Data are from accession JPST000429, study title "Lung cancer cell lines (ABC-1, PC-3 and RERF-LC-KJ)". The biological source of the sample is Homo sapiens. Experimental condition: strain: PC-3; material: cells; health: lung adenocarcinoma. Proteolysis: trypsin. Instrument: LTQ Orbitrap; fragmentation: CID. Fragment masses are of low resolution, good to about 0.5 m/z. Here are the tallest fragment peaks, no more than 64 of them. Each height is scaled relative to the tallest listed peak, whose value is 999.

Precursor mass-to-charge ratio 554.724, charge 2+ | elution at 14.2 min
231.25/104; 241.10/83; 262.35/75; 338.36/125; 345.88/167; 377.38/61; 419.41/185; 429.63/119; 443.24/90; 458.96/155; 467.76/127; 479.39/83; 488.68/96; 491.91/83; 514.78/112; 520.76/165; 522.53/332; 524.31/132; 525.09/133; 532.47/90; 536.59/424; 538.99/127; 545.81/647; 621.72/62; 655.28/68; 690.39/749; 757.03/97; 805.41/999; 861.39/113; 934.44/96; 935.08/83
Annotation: 262.35 is y2; 377.38 is y3; 690.39 is y6; 345.88 is y6²⁺; 805.41 is y7; 467.76 is y8²⁺; 934.44 is y8 or b9; 545.81 is parent-H2O²⁺
Candidate: SSEDPTDDSR
Estimated confidence: near certain
Mods: none
Chemical formula: C41H65N13O23
Share of listed intensity explained: 49%
Bonds covered: 5 of 9
Observed mass: 1107.433 Da